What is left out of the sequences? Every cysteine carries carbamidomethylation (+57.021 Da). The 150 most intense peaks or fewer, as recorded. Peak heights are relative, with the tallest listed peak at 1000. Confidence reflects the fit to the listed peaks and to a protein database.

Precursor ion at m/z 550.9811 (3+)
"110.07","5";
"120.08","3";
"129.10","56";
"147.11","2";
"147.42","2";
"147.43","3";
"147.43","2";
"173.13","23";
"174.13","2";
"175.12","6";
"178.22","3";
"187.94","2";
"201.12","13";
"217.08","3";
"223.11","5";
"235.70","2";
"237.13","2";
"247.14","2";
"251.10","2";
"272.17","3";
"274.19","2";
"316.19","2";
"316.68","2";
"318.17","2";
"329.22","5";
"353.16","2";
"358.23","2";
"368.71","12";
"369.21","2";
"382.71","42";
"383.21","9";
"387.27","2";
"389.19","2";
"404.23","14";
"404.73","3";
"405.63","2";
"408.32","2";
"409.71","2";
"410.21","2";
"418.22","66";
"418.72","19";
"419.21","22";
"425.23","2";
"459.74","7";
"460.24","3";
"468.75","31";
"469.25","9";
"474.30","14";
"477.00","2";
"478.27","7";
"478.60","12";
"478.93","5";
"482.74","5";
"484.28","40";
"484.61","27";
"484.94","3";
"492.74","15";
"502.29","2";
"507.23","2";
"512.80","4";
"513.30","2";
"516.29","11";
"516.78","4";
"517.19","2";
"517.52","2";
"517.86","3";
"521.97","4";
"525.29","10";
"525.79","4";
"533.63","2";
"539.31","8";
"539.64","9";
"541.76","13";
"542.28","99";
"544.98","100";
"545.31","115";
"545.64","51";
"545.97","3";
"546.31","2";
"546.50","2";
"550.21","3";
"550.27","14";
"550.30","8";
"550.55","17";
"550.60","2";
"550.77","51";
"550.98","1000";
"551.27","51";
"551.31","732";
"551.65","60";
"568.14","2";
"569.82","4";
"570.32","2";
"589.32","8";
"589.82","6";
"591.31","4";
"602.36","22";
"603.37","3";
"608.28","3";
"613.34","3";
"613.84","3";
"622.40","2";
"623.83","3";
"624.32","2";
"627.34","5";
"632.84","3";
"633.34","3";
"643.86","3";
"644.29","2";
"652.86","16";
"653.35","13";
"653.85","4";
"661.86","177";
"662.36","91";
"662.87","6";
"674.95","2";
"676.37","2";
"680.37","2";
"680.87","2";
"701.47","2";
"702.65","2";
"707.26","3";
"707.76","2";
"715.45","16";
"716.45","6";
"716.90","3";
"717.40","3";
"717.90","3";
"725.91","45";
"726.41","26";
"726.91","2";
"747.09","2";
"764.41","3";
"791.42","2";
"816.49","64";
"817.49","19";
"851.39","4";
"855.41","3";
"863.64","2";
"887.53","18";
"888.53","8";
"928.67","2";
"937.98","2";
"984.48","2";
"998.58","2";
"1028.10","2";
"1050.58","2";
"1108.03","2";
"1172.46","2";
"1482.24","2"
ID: SLKPSNHATIQSIVR
Assignment confidence: 0.99
Modifications: none | Monoisotopic mass: 1649.9213 Da | Error: +0.1 ppm | Residues whose order the peaks leave open: none
Labelled peaks: 110.07 immonium H, 173.13 a2, 174.13 a2 iso1, 175.12 y1, 201.12 b2, 274.19 y2, 329.22 b3, 358.23 y6++, 382.71 b7++, 383.21 b7++ iso1, 387.27 y3, 409.71 b8-NH3++, 418.22 b8++, 418.72 b8++ iso1, 459.74 b9-H2O++, 460.24 b9-H2O++ iso1, 468.75 b9++, 469.25 b9++ iso1, 474.30 y4, 484.28 y13+++, 484.61 y13+++ iso1, 484.94 y13+++ iso2, 507.23 int(PSNHA), 512.80 y9++, 513.30 y9++ iso1, 516.29 b10-H2O++, 516.78 b10-H2O++ iso1, 521.97 y14+++, 525.29 b10++, 525.79 b10++ iso1, 544.98 precursor-H2O+++, 545.31 precursor-NH3+++, 545.64 precursor-NH3+++ iso1, 545.97 precursor-NH3+++ iso2, 546.31 precursor-NH3+++ iso3, 550.98 precursor+++, 551.31 precursor+++ iso1, 551.65 precursor+++ iso2, 569.82 y10++, 570.32 y10++ iso1, 589.32 b11++, 589.82 b11++ iso1, 602.36 y5, 603.37 y5 iso1, 608.28 int(PSNHAT), 613.34 y11++, 613.84 y11++ iso1, 623.83 b12-H2O++, 624.32 b12-NH3++, 627.34 b6, 632.84 b12++, 633.34 b12++ iso1, 652.86 y12-H2O++, 653.35 y12-H2O++ iso1, 661.86 y12++, 662.36 y12++ iso1, 662.87 y12++ iso2, 680.37 b13-H2O++, 680.87 b13-H2O++ iso1, 715.45 y6, 716.45 y6 iso1, 716.90 y13-H2O++, 717.40 y13-H2O++ iso1, 717.90 y13-H2O++ iso2, 725.91 y13++, 726.41 y13++ iso1, 726.91 y13++ iso2, 764.41 b7, 816.49 y7, 817.49 y7 iso1, 887.53 y8, 888.53 y8 iso1

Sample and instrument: Sample details: run type: standard. The spectra were recorded with HCD fragmentation. Sample: chemically synthesised peptides.